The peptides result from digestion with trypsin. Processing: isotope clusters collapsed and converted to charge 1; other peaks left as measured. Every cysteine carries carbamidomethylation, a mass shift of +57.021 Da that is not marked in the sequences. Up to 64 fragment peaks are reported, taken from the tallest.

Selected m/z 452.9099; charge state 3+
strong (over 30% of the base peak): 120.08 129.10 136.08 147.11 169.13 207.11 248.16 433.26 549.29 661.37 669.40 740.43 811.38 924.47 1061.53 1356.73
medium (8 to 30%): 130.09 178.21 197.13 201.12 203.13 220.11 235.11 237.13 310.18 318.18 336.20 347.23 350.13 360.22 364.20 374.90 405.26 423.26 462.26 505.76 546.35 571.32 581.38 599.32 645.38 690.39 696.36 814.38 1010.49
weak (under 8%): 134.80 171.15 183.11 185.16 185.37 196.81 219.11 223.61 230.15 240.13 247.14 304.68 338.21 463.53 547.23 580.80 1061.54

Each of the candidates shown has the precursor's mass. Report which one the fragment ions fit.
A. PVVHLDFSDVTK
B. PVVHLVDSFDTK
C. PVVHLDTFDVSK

Pick A, PVVHLDFSDVTK.

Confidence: 0.99
Fragment ions: 120.08 [immonium F], 129.10 [y1-H2O], 130.09 [y1-NH3], 147.11 [y1], 169.13 [a2], 183.11 [int VT-H2O], 197.13 [b2], 201.12 [int VT], 207.11 [int FS-CO], 230.15 [y2-H2O], 235.11 [int FS], 237.13 [int VH], 248.16 [y2], 336.20 [int VVH], 347.23 [y3], 350.13 [int DFS], 405.26 [a4], 433.26 [b4], 462.26 [y4], 505.76 [b9++], 546.35 [b5], 549.29 [y5], 580.80 [y10++], 661.37 [b6], 696.36 [y6], 811.38 [y7], 924.47 [y8], 1010.49 [b9], 1061.53 [y9]